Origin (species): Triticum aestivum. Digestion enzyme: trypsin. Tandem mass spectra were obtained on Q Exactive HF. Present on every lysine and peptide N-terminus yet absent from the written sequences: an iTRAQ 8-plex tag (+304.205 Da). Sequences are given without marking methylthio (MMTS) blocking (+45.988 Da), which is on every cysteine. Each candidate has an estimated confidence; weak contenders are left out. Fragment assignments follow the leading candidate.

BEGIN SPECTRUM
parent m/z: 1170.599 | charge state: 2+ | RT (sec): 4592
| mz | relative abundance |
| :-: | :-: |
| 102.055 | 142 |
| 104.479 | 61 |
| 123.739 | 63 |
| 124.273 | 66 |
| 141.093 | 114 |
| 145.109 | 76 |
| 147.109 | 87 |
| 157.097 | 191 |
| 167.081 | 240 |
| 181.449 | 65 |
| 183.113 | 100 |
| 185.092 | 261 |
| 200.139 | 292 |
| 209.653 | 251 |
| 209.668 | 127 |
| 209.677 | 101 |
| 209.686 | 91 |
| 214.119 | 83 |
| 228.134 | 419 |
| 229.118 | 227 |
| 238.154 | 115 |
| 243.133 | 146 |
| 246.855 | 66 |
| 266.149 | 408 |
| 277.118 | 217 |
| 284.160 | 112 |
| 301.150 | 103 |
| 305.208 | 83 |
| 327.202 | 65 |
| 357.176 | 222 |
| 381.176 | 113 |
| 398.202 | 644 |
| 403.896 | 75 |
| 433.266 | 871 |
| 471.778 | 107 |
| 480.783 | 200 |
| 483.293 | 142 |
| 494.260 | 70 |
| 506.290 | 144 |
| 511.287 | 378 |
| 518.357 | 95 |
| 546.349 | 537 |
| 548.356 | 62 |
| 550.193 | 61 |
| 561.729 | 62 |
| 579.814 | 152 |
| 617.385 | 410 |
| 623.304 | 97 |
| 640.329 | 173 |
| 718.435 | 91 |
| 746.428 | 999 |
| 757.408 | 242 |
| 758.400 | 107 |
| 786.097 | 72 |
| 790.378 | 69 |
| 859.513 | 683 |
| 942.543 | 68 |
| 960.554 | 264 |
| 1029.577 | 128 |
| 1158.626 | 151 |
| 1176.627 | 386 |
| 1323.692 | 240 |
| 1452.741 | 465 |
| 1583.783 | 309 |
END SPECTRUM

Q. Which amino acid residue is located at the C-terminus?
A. V = valine.

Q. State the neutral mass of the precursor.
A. Result 2339.183 Da; calc: (m/z − 1.00728) × 2.

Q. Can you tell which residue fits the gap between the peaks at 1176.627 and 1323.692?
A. A residue mass of 147.068, that of phenylalanine (F), matches the observed gap of 147.065.

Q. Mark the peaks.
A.
ion	m/z
y7	757.408
b1	433.266
b2	546.349
b3	617.385
b4	746.428
b5	859.513
b6	960.554
b8	1176.627
b9	1323.692
b10	1452.741
b11	1583.783
y2-H2O	229.118
b6-H2O	942.543
b7-H2O	1029.577
b8-H2O	1158.626
a2	518.357
a4	718.435
int. PS-CO	157.097
int. PS-H2O	167.081
int. PS	185.092
int. NL-CO	200.139
int. NL	228.134
int. EI	243.133
int. PSV-H2O	266.149
int. EF	277.118
int. PSV	284.160
int. PSVN	398.202
immonium E	102.055
intact tag	305.208

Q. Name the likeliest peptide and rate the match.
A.
1. QIAEITSEFEMPSVNLEV (prob. 0.99)

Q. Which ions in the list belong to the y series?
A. y7.